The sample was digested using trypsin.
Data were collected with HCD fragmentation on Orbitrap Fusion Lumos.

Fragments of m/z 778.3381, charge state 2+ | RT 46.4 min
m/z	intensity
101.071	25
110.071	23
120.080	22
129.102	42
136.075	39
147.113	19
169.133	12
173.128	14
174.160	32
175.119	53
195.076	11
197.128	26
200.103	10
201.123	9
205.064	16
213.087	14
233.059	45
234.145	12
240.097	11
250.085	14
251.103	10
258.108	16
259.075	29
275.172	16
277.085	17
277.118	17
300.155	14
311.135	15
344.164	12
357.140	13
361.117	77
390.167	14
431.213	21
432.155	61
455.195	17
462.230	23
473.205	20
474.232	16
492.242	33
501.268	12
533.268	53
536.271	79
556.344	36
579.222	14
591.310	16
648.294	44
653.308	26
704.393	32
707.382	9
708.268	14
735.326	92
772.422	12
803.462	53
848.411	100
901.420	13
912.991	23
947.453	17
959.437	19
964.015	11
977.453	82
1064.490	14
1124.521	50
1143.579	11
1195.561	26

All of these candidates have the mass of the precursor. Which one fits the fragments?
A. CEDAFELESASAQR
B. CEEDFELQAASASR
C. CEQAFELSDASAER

C, namely CEQAFELSDASAER. Totals of matched b and y ions: 2 for A, 2 for B and 14 for C.

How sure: 0.99
Assignments:
immonium Q	101.071
immonium F	120.080
int(LS-CO)	173.128
y1	175.119
int(QA)	200.103
int(LS)	201.123
a2	205.064
b2	233.059
int(EQ-H2O)	240.097
int(EQ)	258.108
int(FE)	277.118
b3	361.117
b4	432.155
y4	462.230
y5	533.268
b5	579.222
y6	648.294
y12-H2O++	653.308
b6	708.268
y7	735.326
y8	848.411
y9-H2O	959.437
y9	977.453
y10	1124.521
y11	1195.561